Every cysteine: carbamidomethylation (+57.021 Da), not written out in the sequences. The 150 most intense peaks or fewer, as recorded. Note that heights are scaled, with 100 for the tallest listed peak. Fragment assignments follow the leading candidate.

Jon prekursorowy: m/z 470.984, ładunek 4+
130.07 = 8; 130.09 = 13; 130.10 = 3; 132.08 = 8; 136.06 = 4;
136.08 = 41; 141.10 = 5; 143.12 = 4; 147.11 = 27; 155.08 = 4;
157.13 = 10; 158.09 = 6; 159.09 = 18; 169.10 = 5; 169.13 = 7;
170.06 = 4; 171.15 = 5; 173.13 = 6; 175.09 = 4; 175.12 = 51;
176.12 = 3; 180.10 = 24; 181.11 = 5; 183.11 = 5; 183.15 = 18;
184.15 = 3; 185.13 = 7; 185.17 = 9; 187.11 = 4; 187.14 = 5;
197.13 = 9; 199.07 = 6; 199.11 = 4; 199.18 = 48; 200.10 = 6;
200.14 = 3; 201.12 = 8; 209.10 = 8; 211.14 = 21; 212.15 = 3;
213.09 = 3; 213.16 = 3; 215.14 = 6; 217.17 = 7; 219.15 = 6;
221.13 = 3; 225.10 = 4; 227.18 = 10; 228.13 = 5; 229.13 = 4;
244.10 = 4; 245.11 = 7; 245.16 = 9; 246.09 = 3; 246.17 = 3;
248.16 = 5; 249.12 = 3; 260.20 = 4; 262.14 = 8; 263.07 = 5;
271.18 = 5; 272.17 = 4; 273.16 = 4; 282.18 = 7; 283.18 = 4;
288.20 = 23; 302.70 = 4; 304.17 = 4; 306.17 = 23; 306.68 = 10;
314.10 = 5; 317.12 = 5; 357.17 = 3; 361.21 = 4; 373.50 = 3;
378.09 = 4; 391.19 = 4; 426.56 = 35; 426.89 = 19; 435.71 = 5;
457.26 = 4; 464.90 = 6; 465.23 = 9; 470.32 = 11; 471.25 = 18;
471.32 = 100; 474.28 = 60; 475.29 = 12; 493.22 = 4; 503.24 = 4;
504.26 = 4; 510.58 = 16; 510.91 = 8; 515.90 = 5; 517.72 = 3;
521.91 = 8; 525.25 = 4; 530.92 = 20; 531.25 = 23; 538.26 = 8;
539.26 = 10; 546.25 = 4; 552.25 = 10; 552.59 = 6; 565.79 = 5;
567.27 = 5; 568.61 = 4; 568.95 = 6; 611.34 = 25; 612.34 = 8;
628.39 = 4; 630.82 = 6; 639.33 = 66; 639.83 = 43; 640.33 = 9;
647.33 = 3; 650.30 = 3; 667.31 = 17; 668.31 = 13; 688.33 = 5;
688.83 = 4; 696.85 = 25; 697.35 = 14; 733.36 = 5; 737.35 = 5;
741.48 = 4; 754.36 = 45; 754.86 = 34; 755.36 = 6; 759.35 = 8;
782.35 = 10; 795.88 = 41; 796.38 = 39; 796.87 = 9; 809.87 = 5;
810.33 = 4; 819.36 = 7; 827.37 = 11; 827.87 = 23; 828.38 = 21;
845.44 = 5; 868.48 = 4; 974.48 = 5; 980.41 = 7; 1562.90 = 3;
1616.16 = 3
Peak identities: 175.12 (y1 +R), 288.20 (y2 +L), 474.28 (y3 +W), 611.34 (y4 +H), 306.17 (y4(2+)), 845.44 (y6 +AY), 974.48 (y7 +E), 565.79 (y8(2+) +R), 639.33 (y9(2+) +F), 426.56 (y9(3+)), 696.85 (y10(2+) +D), 464.90 (y10(3+)), 754.36 (y11(2+) +D), 503.24 (y11(3+)), 827.87 (y12(2+) +M(ox)), 552.25 (y12(3+)), 227.18 (b2 +II), 158.09 (y1-NH3), 271.18 (y2-NH3), 457.26 (y3-NH3), 229.13 (y3-NH3(2+)), 630.82 (y9-NH3(2+)), 688.33 (y10-NH3(2+)), 795.88 (y12-CH4SO(2+)), 819.36 (y12-NH3(2+)), 199.18 (a2), 263.07 (int(M(ox)D)), 378.09 (int(M(ox)DD)), 504.26 (int(FREA)), 136.08 (immonium Y), 159.09 (immonium W), 176.12 (y1 isotope), 306.68 (y4(2+) isotope), 426.89 (y9(3+) isotope), 475.29 (y3 isotope), 552.59 (y12(3+) isotope), 612.34 (y4 isotope), 639.83 (y9(2+) isotope), 640.33 (y9(2+) 2nd isotope), 688.83 (y10-NH3(2+) isotope), 697.35 (y10(2+) isotope), 754.86 (y11(2+) isotope), 755.36 (y11(2+) 2nd isotope), 796.38 (y12-CH4SO(2+) isotope), 828.38 (y12(2+) isotope)
Putative peptide: IIM(ox)DDFREAYHWLR
ID confidence: confident
PTMs: oxidation on M3 | Formula: C86H125N23O23S | Bonds covered: 11 of 13 | Measured neutral mass: 1879.907 Da

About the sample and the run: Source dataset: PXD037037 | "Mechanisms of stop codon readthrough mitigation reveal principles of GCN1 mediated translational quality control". The study covers Caenorhabditis elegans and Homo sapiens. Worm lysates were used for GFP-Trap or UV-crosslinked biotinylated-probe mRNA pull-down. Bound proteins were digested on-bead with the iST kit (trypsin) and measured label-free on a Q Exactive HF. Protein digestion was performed with trypsin. Mass spectrometer Q Exactive HF, fragmentation HCD.